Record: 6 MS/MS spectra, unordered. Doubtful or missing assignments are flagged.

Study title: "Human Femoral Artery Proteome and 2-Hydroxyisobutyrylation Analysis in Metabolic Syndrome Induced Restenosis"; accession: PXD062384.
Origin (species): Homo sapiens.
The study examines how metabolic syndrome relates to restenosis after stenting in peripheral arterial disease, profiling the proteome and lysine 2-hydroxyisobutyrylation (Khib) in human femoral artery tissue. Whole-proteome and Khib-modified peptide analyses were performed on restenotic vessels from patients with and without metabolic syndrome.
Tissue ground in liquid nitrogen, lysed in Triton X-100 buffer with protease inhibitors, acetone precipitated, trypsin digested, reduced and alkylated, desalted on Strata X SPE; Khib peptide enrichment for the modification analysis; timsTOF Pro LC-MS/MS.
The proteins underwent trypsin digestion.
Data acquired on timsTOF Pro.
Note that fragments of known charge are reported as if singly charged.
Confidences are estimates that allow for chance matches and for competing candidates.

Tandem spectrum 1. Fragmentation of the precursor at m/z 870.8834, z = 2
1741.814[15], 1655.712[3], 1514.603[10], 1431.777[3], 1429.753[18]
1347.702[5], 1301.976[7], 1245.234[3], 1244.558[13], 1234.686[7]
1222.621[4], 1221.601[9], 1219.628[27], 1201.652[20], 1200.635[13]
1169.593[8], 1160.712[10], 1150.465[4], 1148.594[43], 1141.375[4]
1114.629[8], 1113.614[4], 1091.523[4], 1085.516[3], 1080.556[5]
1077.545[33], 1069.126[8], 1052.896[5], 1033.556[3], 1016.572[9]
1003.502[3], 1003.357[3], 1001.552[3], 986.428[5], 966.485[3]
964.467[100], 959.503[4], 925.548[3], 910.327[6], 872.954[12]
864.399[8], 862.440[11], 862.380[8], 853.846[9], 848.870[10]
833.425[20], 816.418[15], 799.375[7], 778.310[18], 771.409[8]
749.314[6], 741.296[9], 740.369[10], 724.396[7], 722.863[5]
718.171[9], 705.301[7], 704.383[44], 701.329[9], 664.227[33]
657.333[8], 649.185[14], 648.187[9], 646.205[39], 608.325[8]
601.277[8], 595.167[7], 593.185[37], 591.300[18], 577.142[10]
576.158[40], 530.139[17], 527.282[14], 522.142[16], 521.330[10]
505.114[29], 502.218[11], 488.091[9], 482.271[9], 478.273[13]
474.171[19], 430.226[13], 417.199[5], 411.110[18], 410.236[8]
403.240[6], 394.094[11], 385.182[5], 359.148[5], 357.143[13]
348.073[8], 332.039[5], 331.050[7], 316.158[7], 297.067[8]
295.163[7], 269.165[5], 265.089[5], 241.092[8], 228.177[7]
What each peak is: y5 591.300, y6 +L 704.383, y7 +E 833.425, y8 +M 964.467, y9 +I 1077.545, y10 +A 1148.594, y11 +A 1219.628, y12 +Q 1347.702, b4 522.142, b5 +A 593.185, b6 +A 664.227, b10 1150.465, y13-17^2+ 722.863, b4-17 505.114, b5-17 576.158, b6-18 646.205, precursor-17^2+ 862.380, internal NQAA 385.182
Suggested sequence: C(+119.00)GNQAAIMELDDTLK [strong]
Bond coverage: 8 of 14 | Stretches of unproven order: C1-N3, D11-K15

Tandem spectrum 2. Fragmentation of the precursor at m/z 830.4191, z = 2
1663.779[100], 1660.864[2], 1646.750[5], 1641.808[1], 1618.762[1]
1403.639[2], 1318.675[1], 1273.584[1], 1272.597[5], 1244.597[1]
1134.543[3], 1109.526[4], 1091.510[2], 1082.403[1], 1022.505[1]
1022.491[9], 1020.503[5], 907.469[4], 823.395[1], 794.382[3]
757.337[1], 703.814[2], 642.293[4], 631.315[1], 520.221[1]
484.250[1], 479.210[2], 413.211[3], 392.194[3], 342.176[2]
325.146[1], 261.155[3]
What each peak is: y9 1020.503, y10 +N 1134.543, y12 +AL 1318.675, b3 +NQV 342.176, b4 +A 413.211, b3-17 325.146
Suggested sequence: NQVALNPQN(+0.98)TVFDAK [weak]; alternatively NQVALNPQ(+0.98)NTVFDAK [very weak]

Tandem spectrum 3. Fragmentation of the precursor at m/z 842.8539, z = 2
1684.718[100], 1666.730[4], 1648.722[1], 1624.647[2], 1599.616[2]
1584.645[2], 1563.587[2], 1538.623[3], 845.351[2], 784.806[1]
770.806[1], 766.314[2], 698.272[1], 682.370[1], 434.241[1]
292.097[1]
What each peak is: b4 434.241, b6 +FT 682.370, b13 1538.623
Suggested sequence: YKAAFTEC(+57.02)C(+57.02)QAADK + a sodium ion in place of a proton (+21.982 Da) (site open) [very weak]

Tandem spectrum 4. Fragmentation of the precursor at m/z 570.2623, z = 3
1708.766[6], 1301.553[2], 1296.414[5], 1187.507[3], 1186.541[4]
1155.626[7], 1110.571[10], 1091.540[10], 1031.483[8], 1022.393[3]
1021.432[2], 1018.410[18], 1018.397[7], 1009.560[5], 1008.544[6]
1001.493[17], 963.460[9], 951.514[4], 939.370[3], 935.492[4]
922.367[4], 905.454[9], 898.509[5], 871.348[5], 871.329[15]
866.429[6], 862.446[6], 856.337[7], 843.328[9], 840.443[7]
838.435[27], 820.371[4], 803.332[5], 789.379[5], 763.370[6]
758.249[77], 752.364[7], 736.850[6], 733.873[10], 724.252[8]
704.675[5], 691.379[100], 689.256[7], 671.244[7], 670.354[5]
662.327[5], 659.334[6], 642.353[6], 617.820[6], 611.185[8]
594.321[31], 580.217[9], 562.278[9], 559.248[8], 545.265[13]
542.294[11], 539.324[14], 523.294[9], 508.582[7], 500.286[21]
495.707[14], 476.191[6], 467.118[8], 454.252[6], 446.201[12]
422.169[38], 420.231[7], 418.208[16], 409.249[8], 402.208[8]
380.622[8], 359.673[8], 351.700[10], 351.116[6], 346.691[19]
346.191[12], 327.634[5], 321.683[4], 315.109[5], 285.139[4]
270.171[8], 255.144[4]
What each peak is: y3 +YVK 409.249, y4 +N 523.294, y5 +A 594.321, y6 +P 691.379, y6^2+ 346.191, y7 +F 838.435, y8 +L 951.514, y9 +G 1008.544, y10 +F 1155.626, b5^2+ 351.116, b6 +G 758.249, b7 +L 871.329, b8 +F 1018.397, precursor 1708.766, internal PANY 446.201, internal PANYV 545.265
Suggested sequence: C(+119.00)HGHFGLFPANYVK [strong]
Bond coverage: 8 of 13 | From protein: Hematopoietic lineage cell-specific protein (HCLS1, P14317) | Stretches of unproven order: C1-H4, Y12-K14

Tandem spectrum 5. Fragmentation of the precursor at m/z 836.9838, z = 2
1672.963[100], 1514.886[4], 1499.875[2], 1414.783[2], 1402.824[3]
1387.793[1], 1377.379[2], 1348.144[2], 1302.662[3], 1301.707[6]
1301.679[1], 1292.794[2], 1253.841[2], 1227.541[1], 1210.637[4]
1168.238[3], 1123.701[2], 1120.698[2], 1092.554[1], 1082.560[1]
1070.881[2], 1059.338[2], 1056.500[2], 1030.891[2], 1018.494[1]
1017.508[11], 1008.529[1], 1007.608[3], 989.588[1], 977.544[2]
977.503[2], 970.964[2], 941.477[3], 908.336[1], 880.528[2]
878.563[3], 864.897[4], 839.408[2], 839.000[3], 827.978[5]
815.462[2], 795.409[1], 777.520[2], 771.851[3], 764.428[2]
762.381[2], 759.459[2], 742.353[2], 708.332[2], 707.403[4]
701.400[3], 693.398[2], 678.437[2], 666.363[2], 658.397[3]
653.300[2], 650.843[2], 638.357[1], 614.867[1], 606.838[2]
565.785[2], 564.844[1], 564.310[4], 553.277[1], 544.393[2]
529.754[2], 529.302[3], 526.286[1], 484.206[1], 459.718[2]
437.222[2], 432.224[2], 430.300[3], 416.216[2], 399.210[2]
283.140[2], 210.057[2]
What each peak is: no assignments
Suggested sequence: no reliable match

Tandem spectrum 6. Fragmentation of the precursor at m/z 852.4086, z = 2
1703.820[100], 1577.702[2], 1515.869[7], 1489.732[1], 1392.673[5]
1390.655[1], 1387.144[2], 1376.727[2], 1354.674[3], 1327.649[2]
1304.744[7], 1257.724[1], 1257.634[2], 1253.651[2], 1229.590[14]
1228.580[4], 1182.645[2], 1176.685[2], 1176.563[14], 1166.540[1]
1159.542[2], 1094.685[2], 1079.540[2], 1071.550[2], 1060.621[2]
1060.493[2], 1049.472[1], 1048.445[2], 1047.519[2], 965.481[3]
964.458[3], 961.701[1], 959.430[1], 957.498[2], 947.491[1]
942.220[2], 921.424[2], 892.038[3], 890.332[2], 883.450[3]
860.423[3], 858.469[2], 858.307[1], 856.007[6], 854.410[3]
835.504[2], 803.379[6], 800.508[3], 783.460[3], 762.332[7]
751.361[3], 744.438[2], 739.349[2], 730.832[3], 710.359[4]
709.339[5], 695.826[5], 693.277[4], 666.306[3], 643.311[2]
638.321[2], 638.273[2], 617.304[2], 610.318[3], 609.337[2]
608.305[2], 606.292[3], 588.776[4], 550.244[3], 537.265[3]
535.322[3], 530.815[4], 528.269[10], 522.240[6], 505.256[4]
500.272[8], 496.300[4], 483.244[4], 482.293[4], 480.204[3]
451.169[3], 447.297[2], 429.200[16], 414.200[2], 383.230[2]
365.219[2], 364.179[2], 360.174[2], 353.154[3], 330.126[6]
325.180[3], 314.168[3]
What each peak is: y6 638.273, y7 +I 751.361, y9 +VN 964.458, y11 +PD 1176.563, y11^2+ 588.776, y12^2+ +V 638.321, y13 +D 1390.655, y13^2+ 695.826, y14 +V 1489.732, b3 +VDV 314.168, b4 +D 429.200, b5 +V 528.269, y11-17 1159.542, a5 500.272, precursor 1703.820
Suggested sequence: VDVDVPDVNIEGPDAK, carrying a sodium ion in place of a proton (+21.982 Da) at an undetermined site [weak]